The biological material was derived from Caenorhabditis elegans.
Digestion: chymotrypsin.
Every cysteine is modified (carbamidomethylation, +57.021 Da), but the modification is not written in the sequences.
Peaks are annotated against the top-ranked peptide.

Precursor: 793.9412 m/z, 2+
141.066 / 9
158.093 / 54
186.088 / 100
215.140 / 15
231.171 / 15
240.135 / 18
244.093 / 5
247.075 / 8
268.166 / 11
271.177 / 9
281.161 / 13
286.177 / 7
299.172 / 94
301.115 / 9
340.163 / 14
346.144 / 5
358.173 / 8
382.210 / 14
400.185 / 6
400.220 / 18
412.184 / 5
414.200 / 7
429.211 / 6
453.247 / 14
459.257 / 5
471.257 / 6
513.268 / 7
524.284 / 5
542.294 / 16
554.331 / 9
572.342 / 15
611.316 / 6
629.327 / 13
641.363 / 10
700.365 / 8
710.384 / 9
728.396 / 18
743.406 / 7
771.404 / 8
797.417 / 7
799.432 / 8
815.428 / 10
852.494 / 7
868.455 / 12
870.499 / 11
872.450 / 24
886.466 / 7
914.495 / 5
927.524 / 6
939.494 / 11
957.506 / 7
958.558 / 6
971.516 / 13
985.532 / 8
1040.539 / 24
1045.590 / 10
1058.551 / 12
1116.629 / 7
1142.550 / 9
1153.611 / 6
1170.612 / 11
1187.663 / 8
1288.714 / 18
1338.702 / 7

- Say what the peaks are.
  158.09 a_2; 186.09 b_2; 215.14 IT internal; 231.17 y_2; 244.09 NE internal; 268.17 AIT-H2O internal; 271.18 a_3; 281.16 b_3-H2O; 286.18 AIT internal; 299.17 b_3; 301.12 GNE internal; 382.21 b_4-H2O; 400.19 GNEV internal; 400.22 b_4; 414.20 LGNE internal; 453.25 b_5-H2O; 471.26 b_5; 524.28 b_6-H2O; 542.29 b_6; 611.32 b_7-H2O; 629.33 b_7; 728.40 b_15²⁺; 852.49 b_9-H2O; 870.50 b_9; 927.52 b_10; 958.56 y_9; 1045.59 y_10; 1116.63 y_11; 1170.61 b_12; 1187.66 y_12; 1288.71 y_13; 1338.70 b_14-H2O

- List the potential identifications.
  NAITAASKLGNEVSVL
Match confidence: 99%